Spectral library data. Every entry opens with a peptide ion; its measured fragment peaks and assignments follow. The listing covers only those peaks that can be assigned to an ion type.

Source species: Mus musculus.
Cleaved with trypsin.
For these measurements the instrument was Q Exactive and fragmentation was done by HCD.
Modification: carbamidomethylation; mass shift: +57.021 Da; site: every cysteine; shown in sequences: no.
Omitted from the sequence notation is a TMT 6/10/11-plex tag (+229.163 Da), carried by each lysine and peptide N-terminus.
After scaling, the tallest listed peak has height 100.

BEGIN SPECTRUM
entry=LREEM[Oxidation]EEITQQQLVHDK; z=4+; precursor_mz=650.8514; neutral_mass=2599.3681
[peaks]
101.072; 30 (imm. Q)
102.056; 7 (imm. E)
110.072; 83 (imm. H)
230.114; 10 (int(TQ))
230.171; 75 (cleaved tag)
253.093; 9 (int(HD))
257.125; 12 (int(QQ))
314.685; 48 (y3 2+)
376.276; 100 (y1)
379.224; 8 (b4 2+)
491.303; 63 (y2)
581.785; 36 (b7 2+)
628.363; 60 (y3)
638.326; 23 (b8 2+)
679.846; 20 (b9-H2O 2+)
688.848; 7 (b9 2+)
727.429; 21 (y4)
752.875; 7 (b10 2+)
753.374; 9 (y16 3+)
816.910; 10 (b11 2+)
END SPECTRUM
Probability: 99%

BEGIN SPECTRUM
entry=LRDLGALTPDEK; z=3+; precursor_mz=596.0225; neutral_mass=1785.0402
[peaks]
102.056; 5 (imm. E)
185.093; 6 (int(PD-CO))
213.088; 23 (int(PD))
230.171; 100 (cleaved tag)
307.695; 27 (b3 2+)
315.259; 4 (a1)
343.255; 5 (b1)
359.202; 6 (y4 2+)
376.277; 59 (y1)
392.747; 5 (b5 2+)
400.721; 4 (y5-H2O 2+)
428.266; 33 (b6 2+)
484.811; 21 (b7 2+)
487.308; 18 (y2-H2O)
505.319; 75 (y2)
526.327; 13 (b8-H2O 2+)
526.828; 17 (b8-H2O 2+ 13C)
535.334; 6 (b8 2+)
620.347; 38 (y3)
717.397; 54 (y4)
767.460; 15 (b5-NH3)
784.489; 5 (b5)
818.451; 5 (y5)
827.535; 6 (a6)
838.500; 5 (b6-NH3)
855.524; 15 (b6)
940.617; 13 (a7)
968.606; 13 (b7)
1051.650; 5 (b8-H2O)
1052.646; 5 (b8-H2O 13C)
END SPECTRUM
Probability: 99%

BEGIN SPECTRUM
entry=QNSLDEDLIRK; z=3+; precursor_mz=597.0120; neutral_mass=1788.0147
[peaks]
201.123; 4 (int(SL))
229.118; 4 (int(LD))
230.170; 100 (cleaved tag)
245.077; 8 (int(DE))
314.722; 4 (y3-NH3 2+)
323.235; 4 (y3 2+)
330.234; 13 (a1)
358.229; 20 (b1)
360.104; 5 (int(DED))
371.262; 4 (y4-NH3 2+)
376.276; 40 (y1)
379.776; 78 (y4 2+)
437.289; 14 (y5 2+)
472.272; 15 (b2)
492.808; 3 (y6-H2O 2+)
501.811; 33 (y6 2+)
515.351; 22 (y2-NH3)
531.309; 6 (a3)
541.293; 4 (b3-H2O)
559.303; 18 (b3)
591.340; 3 (precursor-NH3 3+)
628.435; 14 (y3-NH3)
644.394; 5 (a4)
659.382; 3 (y9 2+)
672.388; 10 (b4)
707.885; 4 (y10-NH3 2+)
708.383; 4 (y10-NH3 2+ 13C)
741.517; 4 (y4-NH3)
758.547; 4 (y4)
770.389; 4 (b5-NH3)
787.415; 31 (b5)
916.458; 5 (b6)
1002.612; 3 (y6)
1014.466; 4 (b7-NH3)
1031.484; 29 (b7)
1144.566; 4 (b8)
END SPECTRUM
Probability: 99%

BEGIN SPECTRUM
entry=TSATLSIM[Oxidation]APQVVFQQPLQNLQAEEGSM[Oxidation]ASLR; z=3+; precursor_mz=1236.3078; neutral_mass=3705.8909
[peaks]
101.072; 17 (imm. Q)
120.081; 42 (imm. F)
158.093; 7 (y1-NH3)
175.119; 35 (y1)
183.150; 14 (int(PL-CO))
198.124; 9 (int(PQ-CO))
211.144; 9 (int(PL))
226.119; 100 (int(PQ))
230.170; 15 (cleaved tag)
242.150; 8 (int(LQ))
257.124; 6 (int(QQ))
276.134; 22 (int(FQ))
288.203; 14 (y2)
297.156; 12 (y5 2+)
325.187; 46 (int(PQV))
331.217; 11 (b1)
339.203; 19 (int(QPL))
356.193; 8 (int(LQN))
375.235; 25 (y3)
396.226; 9 (int(APQV))
418.250; 6 (b2)
424.256; 11 (int(PQVV))
446.273; 23 (y4)
453.246; 9 (int(PLQN))
489.287; 22 (b3)
529.310; 8 (y5-CH4SO)
572.324; 7 (b4-H2O)
590.336; 29 (b4)
616.340; 6 (y6-CH4SO)
673.362; 22 (y7-CH4SO)
675.424; 6 (a5)
685.408; 8 (b5-H2O)
703.419; 32 (b5)
737.362; 13 (y7)
772.440; 30 (b6-H2O)
790.451; 34 (b6)
802.404; 11 (y8-CH4SO)
885.526; 28 (b7-H2O)
903.536; 24 (b7)
931.445; 10 (y9-CH4SO)
986.571; 16 (b8-CH4SO)
995.444; 6 (y9)
1002.489; 11 (y10-CH4SO)
1050.570; 23 (b8)
1057.611; 11 (b9-CH4SO)
1121.610; 38 (b9)
1130.547; 6 (y11-CH4SO)
END SPECTRUM
Probability: 99%